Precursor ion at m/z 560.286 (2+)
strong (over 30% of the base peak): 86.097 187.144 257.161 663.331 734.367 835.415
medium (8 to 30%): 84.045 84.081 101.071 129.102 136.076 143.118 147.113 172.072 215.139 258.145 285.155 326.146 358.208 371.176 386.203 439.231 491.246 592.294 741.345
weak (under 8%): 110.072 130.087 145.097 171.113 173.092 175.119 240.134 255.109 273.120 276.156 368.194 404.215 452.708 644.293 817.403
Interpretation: GGGLTAATSQEK
Reliability: confident
PTMs: none
Chemical formula: C45H78N14O19
Monoisotopic mass: 1118.5568 Da
Share of listed intensity explained: 84%
Protein: TAP binding protein (tapasin), tandem duplicate 1 (tapbp.1, A0A671TGC6)
Location: 41-52
Precursor neutral mass: 1118.557 Da
Annotation: 84.045 immonium E-H2O; 84.081 immonium K-NH3; 86.097 immonium L/I; 101.071 immonium Q; 129.102 y1-H2O; 130.087 y1-NH3; 143.118 internal-GL-CO; 145.097 internal-TA-CO; 147.113 y1; 171.113 internal-GL; 172.072 b3; 173.092 internal-TA; 187.144 internal-LT-CO; 215.139 internal-LT; 257.161 a4; 258.145 y2-H2O; 276.156 y2; 285.155 b4; 358.208 a5; 368.194 b5-H2O; 386.203 b5; 404.215 y3; 439.231 b6-H2O; 491.246 y4; 592.294 y5; 663.331 y6; 734.367 y7; 817.403 y8-H2O; 835.415 y8

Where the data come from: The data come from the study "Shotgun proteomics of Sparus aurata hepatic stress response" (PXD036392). The sample material stems from Sparus aurata. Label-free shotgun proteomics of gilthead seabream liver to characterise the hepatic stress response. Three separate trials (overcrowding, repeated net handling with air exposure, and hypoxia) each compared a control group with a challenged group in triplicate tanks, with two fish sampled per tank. Conditions of this sample: material: liver; trial: overcrowding; time: 54 days. Cleavage enzyme: trypsin. Note that the instrument was Q Exactive.